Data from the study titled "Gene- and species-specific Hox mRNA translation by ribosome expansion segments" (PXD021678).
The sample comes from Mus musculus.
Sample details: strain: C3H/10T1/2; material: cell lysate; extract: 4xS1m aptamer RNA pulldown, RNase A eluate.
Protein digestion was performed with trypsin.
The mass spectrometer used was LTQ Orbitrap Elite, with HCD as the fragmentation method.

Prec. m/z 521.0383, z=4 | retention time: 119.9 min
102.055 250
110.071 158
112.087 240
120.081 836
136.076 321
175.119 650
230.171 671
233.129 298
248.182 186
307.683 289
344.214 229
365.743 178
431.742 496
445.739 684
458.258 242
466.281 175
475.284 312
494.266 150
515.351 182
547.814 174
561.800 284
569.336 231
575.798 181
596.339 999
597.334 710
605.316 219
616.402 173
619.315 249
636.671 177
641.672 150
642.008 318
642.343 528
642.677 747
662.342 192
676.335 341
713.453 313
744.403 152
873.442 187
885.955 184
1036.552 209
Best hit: (tmt)-GGNRFEPYSNPTK(tmt)R, 99%
PTMs: a TMT 6/10/11-plex tag on the N-terminus and a TMT 6/10/11-plex tag on K13; Elemental formula: C86[13C]8H147N25[15N]2O26; Mass error: +1.0 ppm; Share of listed intensity explained: 65%; Bond coverage: 9 of 13; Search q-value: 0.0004
Identified fragments: y8^2+ 596.34, immonium F 120.08, b4-17 597.33, b6^2+ 445.74, intact tag 230.17, y1 175.12, b10^2+ 676.34, immonium Y 136.08, y4-17 713.45, b4^2+ 307.68, immonium E 102.06, b9^2+ 619.32, b3 458.26, immonium R-17 112.09, b2 344.21, b6-17 873.44, y2-17 515.35, b8^2+ 575.80, y4^2+ 365.74, y6^2+ 466.28, y7^2+ 547.81, y3-17 616.40, b5-17 744.40, b7^2+ 494.27